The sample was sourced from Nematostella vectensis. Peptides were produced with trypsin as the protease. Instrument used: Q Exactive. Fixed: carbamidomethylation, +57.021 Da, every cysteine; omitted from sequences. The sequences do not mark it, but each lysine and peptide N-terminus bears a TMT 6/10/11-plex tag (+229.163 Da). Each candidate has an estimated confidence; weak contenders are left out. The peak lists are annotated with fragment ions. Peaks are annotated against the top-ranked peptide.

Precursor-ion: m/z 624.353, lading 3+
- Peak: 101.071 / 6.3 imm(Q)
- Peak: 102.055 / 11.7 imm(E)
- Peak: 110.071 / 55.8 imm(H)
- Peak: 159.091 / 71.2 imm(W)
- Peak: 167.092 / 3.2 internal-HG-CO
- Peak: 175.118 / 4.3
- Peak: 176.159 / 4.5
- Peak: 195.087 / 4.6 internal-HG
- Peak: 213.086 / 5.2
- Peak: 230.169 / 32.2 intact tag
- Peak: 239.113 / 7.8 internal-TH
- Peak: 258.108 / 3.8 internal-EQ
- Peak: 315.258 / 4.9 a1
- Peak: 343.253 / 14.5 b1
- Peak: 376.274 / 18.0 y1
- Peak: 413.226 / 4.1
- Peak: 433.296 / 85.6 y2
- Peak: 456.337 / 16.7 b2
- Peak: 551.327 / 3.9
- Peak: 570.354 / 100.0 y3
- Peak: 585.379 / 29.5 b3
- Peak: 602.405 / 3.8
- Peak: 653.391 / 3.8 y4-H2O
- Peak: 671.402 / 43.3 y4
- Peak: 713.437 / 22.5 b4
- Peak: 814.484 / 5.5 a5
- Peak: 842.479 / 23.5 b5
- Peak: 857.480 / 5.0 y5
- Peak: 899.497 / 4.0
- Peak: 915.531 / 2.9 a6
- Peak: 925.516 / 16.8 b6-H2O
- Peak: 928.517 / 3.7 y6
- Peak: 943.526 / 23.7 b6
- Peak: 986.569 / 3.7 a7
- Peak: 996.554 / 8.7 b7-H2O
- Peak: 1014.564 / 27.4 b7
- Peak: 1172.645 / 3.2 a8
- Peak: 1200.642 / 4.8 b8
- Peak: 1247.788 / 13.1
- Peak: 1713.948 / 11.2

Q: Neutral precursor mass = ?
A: 1870.037 Da, obtained as 3 × (m/z − 1.00728).

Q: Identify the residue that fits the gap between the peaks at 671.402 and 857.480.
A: The gap comes to 186.078. The residue that fits is tryptophan (W), residue mass 186.079.

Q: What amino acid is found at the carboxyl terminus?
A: Lysine, K.

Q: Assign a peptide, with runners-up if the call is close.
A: LLEQETAWTHGK, high

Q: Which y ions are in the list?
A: y1, y2, y3, y4, y5 and y6.

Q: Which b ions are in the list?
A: b1, b2, b3, b4, b5, b6, b7 and b8.

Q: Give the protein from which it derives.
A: Alpha-N-acetylglucosaminidase (NEMVEDRAFT_v1g89359, A7RQ06), residues 638 to 649.